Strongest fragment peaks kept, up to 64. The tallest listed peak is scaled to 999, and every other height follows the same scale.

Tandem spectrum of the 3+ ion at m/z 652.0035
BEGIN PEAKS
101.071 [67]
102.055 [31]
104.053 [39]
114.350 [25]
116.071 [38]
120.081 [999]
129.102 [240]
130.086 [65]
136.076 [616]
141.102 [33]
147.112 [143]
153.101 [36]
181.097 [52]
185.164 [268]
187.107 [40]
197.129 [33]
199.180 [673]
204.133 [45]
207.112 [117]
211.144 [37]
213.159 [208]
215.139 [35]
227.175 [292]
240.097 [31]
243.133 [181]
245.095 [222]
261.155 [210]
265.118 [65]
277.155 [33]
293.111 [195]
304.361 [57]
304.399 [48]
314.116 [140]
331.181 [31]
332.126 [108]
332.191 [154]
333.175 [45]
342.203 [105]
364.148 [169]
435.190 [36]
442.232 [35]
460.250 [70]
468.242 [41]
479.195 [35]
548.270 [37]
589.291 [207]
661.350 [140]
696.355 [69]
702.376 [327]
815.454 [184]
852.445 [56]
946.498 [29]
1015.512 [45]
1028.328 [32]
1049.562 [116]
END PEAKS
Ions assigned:
147.112 y1 +K
204.133 y2 +G
261.155 y3 +G
332.191 y4 +A
460.250 y5 +Q
589.291 y6 +E
702.376 y7 +L
815.454 y8 +L
1049.562 y10 +SF
227.175 b2 +LL
661.350 b6
129.102 y1-H2O
130.086 y1-NH3
187.107 y2-NH3
199.180 a2
215.139 internal LE-CO
243.133 internal LE
245.095 internal PM(+15.99)
265.118 internal YE-CO
277.155 internal LY
293.111 internal YE
314.116 internal PM(+15.99)S-H2O
332.126 internal PM(+15.99)S
364.148 internal YEA
479.195 internal PM(+15.99)SF
101.071 immonium Q
102.055 immonium E
104.053 immonium M
120.081 immonium F
136.076 immonium Y
Proposed peptide: LLYEAAPM(+15.99)SFLLEQAGGK
P(correct): 99%
Modified residues: oxidation on M8 | Error: -1.6 ppm | Explained intensity: 79% | Bond coverage: 11 of 17 | Protein match: D-fructose-1,6-bisphosphate 1-phosphohydrolase (PCOR1329_LOCUS15408, A0ABN9QVU0) | Protein positions: 56-73 | Measured neutral mass: 1952.989 Da

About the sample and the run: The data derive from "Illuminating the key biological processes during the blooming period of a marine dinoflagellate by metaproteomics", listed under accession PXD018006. The sample material stems from Prorocentrum donghaiense. Experimental condition: material: cells (field phytoplankton); setting: coastal sea, dinoflagellate bloom area; extract: tryptic peptides, high-pH reversed-phase fraction. The protease here was trypsin. Measured on Q Exactive HF (HCD).